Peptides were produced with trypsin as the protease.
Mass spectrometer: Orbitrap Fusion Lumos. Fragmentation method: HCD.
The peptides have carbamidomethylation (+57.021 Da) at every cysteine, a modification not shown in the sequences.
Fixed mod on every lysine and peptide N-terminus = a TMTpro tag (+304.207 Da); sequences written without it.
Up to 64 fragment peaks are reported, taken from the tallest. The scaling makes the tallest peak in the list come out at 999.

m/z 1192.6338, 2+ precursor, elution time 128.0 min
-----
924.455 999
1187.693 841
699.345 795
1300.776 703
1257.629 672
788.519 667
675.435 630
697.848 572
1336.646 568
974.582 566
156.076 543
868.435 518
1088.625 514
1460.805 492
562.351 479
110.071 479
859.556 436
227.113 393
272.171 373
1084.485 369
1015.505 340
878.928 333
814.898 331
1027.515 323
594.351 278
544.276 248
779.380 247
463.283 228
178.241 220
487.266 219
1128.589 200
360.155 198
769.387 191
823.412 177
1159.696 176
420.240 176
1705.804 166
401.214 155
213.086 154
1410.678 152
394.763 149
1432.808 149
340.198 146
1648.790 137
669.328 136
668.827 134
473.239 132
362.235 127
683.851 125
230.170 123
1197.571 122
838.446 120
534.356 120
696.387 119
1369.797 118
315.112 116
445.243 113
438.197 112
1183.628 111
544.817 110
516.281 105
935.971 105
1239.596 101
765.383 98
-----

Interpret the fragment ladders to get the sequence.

With a charge of 2+, the precursor at m/z 1192.6338 amounts to 2383.253 Da as a neutral molecule.

The y-ion series, read from the C-terminus, with a start of 19.018 (water plus a proton):
y1 156.076: +137.058 = H
y2 227.113: +71.037 = A
y3 340.198: +113.085 = L/I
y4 487.266: +147.068 = F
y6 699.345: +212.079 = possibly D + P (order not shown)
y(n) 924.455: +225.110 = possibly P + Q (order not shown)
y(n) 1084.485: +160.030 = C(+57.02)
y(n) 1197.571: +113.086 = L/I
y(n) 1410.678: +213.107 = possibly G + R, or N + V (order not shown)
Whole peptide (MH+) minus the last y ion: 973.58 = a gap, left open

b-ion series, N-terminus onward, starting at 1.007 (a proton):
b1 362.235: +361.228 = G with the terminal +304.21
b2 463.283: +101.048 = T
b3 562.351: +99.068 = V
b4 675.435: +113.084 = L/I
b5 788.519: +113.084 = L/I
b6 859.556: +71.037 = A
b7 974.582: +115.026 = D
b8 1088.625: +114.043 = N
b9 1187.693: +99.068 = V
b10 1300.776: +113.083 = L/I
b11 1460.805: +160.029 = C(+57.02)

What the steps support is GTVLLADNVLC[gap 225.110][gap 212.079]FLAH; they leave the rest open. I and L are not distinguished.

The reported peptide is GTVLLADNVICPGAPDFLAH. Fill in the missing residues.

- PGA: calculated 225.111, observed 225.110
- PD: calculated 212.080, observed 212.079
Its calculated mass is 2383.253 Da, and the precursor gives 2383.253.

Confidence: 99%
Peak assignments: 156.076 is y1 +H | 227.113 is y2 +A | 340.198 is y3 +L | 487.266 is y4 +F | 699.345 is y6 +PD | 924.455 is y9 +PGA | 1084.485 is y10 +C | 1197.571 is y11 +I | 1410.678 is y13 +NV | 362.235 is b1 +G | 463.283 is b2 +T | 562.351 is b3 +V | 675.435 is b4 +L | 788.519 is b5 +L | 859.556 is b6 +A | 974.582 is b7 +D | 1088.625 is b8 +N | 1187.693 is b9 +V | 1300.776 is b10 +I | 1460.805 is b11 +C | 534.356 is a3 | 1159.696 is a9 | 1432.808 is a11 | 1183.628 is precursor-H2O^2+ | 213.086 is internal PD | 315.112 is internal CPG | 360.155 is internal PDF | 438.197 is internal PGAPD | 473.239 is internal PDFL | 544.276 is internal PDFLA | 110.071 is immonium H